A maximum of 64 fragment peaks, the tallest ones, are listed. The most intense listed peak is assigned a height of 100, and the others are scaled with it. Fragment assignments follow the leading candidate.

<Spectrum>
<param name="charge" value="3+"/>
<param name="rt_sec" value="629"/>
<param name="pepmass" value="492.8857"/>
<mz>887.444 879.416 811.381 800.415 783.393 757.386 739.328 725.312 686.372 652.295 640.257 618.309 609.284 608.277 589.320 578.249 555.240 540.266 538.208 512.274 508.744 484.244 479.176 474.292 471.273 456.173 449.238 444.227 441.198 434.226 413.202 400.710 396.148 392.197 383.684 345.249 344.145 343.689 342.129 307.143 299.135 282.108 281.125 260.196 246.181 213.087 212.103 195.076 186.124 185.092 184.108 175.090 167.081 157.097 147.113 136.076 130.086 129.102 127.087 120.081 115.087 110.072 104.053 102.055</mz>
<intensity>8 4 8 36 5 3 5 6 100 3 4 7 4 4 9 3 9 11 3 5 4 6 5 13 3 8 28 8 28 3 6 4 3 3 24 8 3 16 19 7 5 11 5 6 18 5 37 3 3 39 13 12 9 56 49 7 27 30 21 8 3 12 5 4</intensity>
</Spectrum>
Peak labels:
147.113	y1
434.226	y4
618.309	y6
879.416	y8
508.744	y9^2
129.102	y1-18
130.086	y1-17
175.090	a2
102.055	immonium E
104.053	immonium M
110.072	immonium H
120.081	immonium F
Possible identities: {"AMEEHFNPSTGEK": 0.75}
Observed mass: 1475.635 Da

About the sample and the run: This sample is of Saccharomyces cerevisiae origin. Recorded for this sample: material: affinity-purified protein complexes from cell lysate; medium: YPD rich medium; time: grown to OD600 1.0; extract: anti-FLAG or IgG bead affinity purification, on-bead trypsin digest. Peptides were generated by digestion with trypsin. Data were collected with HCD fragmentation on Q Exactive HF.